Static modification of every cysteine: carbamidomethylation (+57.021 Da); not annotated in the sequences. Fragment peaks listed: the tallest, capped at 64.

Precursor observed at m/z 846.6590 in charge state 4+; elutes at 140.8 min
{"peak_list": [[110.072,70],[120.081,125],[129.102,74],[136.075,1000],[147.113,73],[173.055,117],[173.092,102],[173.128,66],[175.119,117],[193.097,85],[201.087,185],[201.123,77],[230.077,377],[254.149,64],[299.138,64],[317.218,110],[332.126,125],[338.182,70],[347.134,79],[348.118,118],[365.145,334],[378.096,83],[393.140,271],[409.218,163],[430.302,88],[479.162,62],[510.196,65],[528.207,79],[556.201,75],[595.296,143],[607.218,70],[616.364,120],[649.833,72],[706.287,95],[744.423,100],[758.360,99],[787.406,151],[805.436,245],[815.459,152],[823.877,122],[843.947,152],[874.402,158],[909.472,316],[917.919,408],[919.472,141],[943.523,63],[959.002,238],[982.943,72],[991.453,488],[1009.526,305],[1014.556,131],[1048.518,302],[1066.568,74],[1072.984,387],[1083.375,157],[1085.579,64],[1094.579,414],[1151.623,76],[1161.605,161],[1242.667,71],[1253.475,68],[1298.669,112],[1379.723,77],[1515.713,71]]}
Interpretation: AEMM[+15.9949]QVM[+15.9949]DDIGLTVMLGHHEVAQAQGEIGIK [moderate]; or AEM[+15.9949]MQVM[+15.9949]DDIGLTVMLGHHEVAQAQGEIGIK [very low]
The fragments leave the site open.
Precursor neutral mass: 3382.607 Da
Identified fragments for the first candidate: y1 = 147.11, y3 = 317.22, y4 = 430.30, y6 = 616.36, y7 = 744.42, y8 = 815.46, y9 = 943.52, y10 = 1014.56, y12 = 1242.67, y13 = 1379.72, y15(2+) = 787.41, y16(2+) = 843.95, y17(2+) = 909.47, y18(2+) = 959.00, y19(2+) = 1009.53, y21(2+) = 1094.58, b2 = 201.09, b3 = 332.13, b4 = 479.16, b5 = 607.22, b6 = 706.29, b9 = 1083.38, b11 = 1253.48, y1-H2O = 129.10, y21-H2O(2+) = 1085.58, a2 = 173.09, int M[+15.9949]DD = 378.10, imm H = 110.07

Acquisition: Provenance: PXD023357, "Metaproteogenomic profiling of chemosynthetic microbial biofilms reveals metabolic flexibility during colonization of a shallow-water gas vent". Sample conditions: organism: microbial mat metagenome (Epsilon- and Gammaproteobacteria); material: filamentous microbial biofilm; setting: shallow-water marine gas vent, about 3 m depth; extract: total protein, Laemmli buffer and urea, in-gel trypsin digest; method: label-free nanoLC-MS/MS, C18, Q Exactive HF, data-dependent acquisition. The proteins had been digested by trypsin.